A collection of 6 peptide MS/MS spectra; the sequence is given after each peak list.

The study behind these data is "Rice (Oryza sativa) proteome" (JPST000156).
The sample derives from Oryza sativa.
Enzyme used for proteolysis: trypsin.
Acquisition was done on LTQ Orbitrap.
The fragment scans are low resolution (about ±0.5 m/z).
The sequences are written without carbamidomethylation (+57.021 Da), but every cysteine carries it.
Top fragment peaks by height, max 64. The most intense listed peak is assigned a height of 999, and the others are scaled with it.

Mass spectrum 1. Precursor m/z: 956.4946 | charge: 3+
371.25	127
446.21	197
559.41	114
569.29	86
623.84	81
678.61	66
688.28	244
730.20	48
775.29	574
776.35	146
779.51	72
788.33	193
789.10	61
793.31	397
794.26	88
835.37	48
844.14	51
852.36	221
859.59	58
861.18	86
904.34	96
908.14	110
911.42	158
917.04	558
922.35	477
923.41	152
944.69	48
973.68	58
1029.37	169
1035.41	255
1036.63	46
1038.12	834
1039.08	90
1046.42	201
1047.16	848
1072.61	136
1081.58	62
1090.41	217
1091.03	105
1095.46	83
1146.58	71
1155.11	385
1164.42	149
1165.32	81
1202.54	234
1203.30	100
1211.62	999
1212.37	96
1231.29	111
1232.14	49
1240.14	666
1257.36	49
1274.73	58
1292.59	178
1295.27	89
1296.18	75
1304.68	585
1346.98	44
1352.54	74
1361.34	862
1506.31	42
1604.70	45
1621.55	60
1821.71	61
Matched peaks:
446.21 y4
559.41 y5
688.28 y6
775.29 y7
922.35 y8
1035.41 y9
1164.42 y10
1292.59 y11
1621.55 y14
861.18 y15 2+
1821.71 y16
911.42 y16 2+
1038.12 y19 2+
1095.46 y20 2+
793.31 b7
1046.42 b10
623.84 b12 2+
788.33 b15 2+
852.36 b16 2+
917.04 b17 2+
973.68 b18 2+
1047.16 b19 2+
1090.41 b20 2+
1155.11 b21 2+
1211.62 b22 2+
1240.14 b23 2+
1304.68 b24 2+
1361.34 b25 2+
904.34 y8-H2O
1604.70 y14-NH3
779.51 b15-H2O 2+
1081.58 b20-H2O 2+
1202.54 b22-H2O 2+
1231.29 b23-H2O 2+
776.35 y7 isotope
794.26 b7 isotope
923.41 y8 isotope
1165.32 y10 isotope
Candidate peptides: {"LHISNLDPGVTVDDVQELFSEIGELK": "99%"}
Precursor mass error: +0.7 ppm

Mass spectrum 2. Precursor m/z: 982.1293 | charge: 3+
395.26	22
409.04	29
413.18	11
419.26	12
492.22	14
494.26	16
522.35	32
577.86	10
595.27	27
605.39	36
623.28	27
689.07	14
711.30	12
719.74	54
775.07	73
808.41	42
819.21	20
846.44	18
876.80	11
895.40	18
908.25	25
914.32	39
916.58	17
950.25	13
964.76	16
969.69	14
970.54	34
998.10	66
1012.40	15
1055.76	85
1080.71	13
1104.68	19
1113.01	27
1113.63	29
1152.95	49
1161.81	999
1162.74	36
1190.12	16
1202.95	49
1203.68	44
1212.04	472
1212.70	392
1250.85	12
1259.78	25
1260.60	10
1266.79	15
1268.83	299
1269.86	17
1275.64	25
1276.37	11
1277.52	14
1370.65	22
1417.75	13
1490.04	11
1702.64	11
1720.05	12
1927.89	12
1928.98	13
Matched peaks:
395.26 y3
998.10 y18 2+
1055.76 y19 2+
1113.01 y20 2+
1161.81 y21 2+
1212.04 y22 2+
808.41 y22 3+
1268.83 y23 2+
1370.65 y25 2+
914.32 y25 3+
409.04 b4
522.35 b5
623.28 b6
1275.64 b24 2+
1202.95 y22-H2O 2+
605.39 b6-H2O
595.27 a6
Candidate peptides: {"GFGFITPDDGGEDLFVHQSSLKSDGYR": "99%"}
Precursor mass error: -0.5 ppm

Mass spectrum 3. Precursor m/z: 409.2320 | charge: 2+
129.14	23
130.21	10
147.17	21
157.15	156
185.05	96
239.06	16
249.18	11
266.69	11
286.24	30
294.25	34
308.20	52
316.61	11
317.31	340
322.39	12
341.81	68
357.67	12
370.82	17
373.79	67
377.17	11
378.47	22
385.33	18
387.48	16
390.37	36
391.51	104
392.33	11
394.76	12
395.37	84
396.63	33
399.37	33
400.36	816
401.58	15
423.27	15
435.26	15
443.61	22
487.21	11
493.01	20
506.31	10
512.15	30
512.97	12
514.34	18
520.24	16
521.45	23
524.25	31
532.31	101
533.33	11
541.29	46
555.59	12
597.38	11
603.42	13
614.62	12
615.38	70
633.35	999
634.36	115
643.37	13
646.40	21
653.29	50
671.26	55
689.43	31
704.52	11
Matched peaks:
147.17 y1
294.25 y2
395.37 y3
532.31 y4
633.35 y5
317.31 y5 2+
373.79 y6 2+
185.05 b2
286.24 b3
524.25 b5
671.26 b6
129.14 y1-H2O
615.38 y5-H2O
653.29 b6-H2O
157.15 a2
400.36 precursor-H2O 2+
533.33 y4 isotope
634.36 y5 isotope
Candidate peptides: {"AITHTFK": "99%"}
Precursor mass error: +0.1 ppm

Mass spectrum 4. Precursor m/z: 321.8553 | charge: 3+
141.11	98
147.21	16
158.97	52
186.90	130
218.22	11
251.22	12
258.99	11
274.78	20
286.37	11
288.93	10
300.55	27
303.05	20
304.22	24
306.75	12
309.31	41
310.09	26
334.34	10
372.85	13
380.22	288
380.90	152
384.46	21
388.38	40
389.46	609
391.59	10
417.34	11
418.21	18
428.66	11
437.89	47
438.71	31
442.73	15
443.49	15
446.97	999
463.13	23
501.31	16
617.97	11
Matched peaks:
388.38 y3
389.46 y6 2+
446.97 y7 2+
186.90 b2
463.13 b4
380.22 y6-H2O 2+
437.89 y7-H2O 2+
158.97 a2
Candidate peptides: {"ADEFIIKK": "99%"}
Precursor mass error: +0.4 ppm

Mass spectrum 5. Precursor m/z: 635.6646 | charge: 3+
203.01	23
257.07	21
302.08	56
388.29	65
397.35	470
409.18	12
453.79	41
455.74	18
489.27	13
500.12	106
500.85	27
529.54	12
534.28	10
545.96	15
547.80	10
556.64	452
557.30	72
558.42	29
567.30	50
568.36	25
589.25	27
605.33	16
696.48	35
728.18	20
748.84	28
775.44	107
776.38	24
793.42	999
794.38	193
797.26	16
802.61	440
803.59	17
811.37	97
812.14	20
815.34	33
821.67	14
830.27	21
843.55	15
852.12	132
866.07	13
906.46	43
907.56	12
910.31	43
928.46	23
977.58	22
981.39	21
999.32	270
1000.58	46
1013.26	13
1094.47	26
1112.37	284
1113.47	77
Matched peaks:
567.30 y5
793.42 y7
397.35 y7 2+
906.46 y8
453.79 y8 2+
977.58 y9
589.25 y11 2+
802.61 y15 2+
852.12 y16 2+
203.01 b2
302.08 b3
815.34 b8
928.46 b9
999.32 b10
1112.37 b11
556.64 b11 2+
748.84 b15 2+
830.27 b16 2+
775.44 y7-H2O
981.39 b10-H2O
1094.47 b11-H2O
500.12 b5 or b10 2+
568.36 y5 isotope
794.38 y7 isotope
907.56 y8 isotope
1113.47 b11 isotope
Candidate peptides: {"AMVPTDLSIAIPEGTYAR": "99%"}
Precursor mass error: +0.3 ppm

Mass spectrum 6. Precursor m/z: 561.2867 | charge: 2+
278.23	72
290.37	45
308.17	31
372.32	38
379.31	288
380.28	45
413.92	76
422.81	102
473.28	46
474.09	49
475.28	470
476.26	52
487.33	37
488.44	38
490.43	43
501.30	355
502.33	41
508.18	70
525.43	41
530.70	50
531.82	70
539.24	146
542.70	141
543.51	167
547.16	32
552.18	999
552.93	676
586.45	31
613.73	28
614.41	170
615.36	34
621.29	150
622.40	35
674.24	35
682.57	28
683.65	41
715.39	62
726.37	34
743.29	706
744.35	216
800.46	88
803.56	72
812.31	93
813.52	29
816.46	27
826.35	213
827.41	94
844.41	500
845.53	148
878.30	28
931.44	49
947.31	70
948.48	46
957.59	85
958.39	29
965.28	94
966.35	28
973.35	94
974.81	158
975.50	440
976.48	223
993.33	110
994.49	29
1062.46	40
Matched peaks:
278.23 y2
379.31 y3
508.18 y4
621.29 y5
878.30 y8
965.28 y9
501.30 b5
614.41 b6
743.29 b7
844.41 b8
422.81 b8 2+
975.50 b9
803.56 y7-H2O
726.37 b7-NH3
826.35 b8-H2O
957.59 b9-H2O
473.28 a5
715.39 a7
816.46 a8
552.18 precursor-H2O 2+
380.28 y3 isotope
502.33 b5 isotope
615.36 b6 isotope
622.40 y5 isotope
744.35 b7 isotope
845.53 b8 isotope
966.35 y9 isotope
976.48 b9 isotope
Candidate peptides: {"RSGAEIETMK": "99%"}
Precursor mass error: +3.7 ppm